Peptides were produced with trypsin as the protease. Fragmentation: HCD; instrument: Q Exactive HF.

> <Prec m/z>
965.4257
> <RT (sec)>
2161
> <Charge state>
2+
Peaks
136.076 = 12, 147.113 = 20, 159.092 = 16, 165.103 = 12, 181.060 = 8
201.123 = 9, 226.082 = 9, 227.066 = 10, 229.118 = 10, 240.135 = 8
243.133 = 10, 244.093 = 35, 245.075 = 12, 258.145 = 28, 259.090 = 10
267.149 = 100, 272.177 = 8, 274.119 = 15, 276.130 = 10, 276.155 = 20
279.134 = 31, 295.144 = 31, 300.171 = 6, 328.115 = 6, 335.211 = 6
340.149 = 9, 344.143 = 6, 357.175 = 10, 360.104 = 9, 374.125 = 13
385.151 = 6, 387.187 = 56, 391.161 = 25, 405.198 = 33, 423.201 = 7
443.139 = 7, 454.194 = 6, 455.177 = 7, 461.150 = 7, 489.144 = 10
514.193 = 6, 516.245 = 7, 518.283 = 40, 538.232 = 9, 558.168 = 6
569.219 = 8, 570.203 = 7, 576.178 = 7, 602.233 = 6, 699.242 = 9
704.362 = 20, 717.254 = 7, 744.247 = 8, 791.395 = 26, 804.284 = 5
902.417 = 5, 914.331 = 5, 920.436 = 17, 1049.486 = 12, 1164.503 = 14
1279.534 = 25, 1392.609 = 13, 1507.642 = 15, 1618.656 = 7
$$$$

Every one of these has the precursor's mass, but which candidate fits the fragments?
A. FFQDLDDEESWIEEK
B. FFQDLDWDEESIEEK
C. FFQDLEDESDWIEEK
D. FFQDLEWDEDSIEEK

Selected: A, FFQDLDDEESWIEEK. The number of matched b and y ions is 15 for A, 11 for B, 11 for C and 10 for D.

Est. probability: 99%
Marked peaks: a2 at 267.149; y3-H2O at 387.187; y4 at 518.283; internal QD at 244.093; y3 at 405.198; b2 at 295.144; y2-H2O at 258.145; y6 at 791.395; y10 at 1279.534; internal FQD at 391.161; y5 at 704.362; y1 at 147.113; y2 at 276.155; y7 at 920.436; immonium W at 159.092; internal SW at 274.119; y12 at 1507.642; y9 at 1164.503; y11 at 1392.609; internal DE at 245.075; y8 at 1049.486; internal DDEE at 489.144; internal DL at 229.118; internal DE-H2O at 227.066; internal EE at 259.090; internal QDL at 357.175; internal IE at 243.133; internal DL-CO at 201.123; b4 at 538.232; internal DDE at 360.104; internal WI-CO at 272.177; b3 at 423.201; internal ESWI at 516.245; internal DEES at 461.150; internal DLD at 344.143; internal WI at 300.171; y7-H2O at 902.417